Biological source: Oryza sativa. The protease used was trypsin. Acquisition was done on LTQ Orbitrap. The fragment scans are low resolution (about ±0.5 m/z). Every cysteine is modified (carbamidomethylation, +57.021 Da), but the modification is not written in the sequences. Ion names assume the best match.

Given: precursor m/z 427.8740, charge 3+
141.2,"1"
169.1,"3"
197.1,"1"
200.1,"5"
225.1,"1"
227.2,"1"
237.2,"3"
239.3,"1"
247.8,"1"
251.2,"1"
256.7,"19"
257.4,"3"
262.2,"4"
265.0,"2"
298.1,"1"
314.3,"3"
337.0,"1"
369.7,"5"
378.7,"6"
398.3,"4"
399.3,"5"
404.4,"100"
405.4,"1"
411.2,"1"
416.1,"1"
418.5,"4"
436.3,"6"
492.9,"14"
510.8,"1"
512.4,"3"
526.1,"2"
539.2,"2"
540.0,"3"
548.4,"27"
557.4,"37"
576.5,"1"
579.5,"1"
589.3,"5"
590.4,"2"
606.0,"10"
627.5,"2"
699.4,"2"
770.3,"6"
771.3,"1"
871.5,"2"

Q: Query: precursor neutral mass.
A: Subtract 1.00728 from the m/z and multiply the result by 3: 1280.600 Da.

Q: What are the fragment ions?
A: b2 = 169.1, y3++ = 200.1, y4++ = 256.7, y2 = 262.2, y5++ = 314.3, y6-H2O++ = 369.7, y6++ = 378.7, y3 = 399.3, y10+++ = 404.4, y7++ = 436.3, y8++ = 492.9, y4 = 512.4, y9-H2O++ = 548.4, y9++ = 557.4, y10++ = 606.0, b7 = 770.3, b7 iso1 = 771.3

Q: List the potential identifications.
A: APEIDEDLHSR
Estimated confidence: high, 99%

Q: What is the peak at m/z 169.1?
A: The peak at m/z 169.1 is the ion b2, which here means the first 2 residues (AP), charge 1+.

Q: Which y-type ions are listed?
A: y2, y3, y4, y5, y6, y7, y8, y9 and y10.

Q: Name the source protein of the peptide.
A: E1 ubiquitin-activating enzyme (OsJ_34931, B9GBE8), residues 39 to 49 (not unique: other genes encoding it, 3).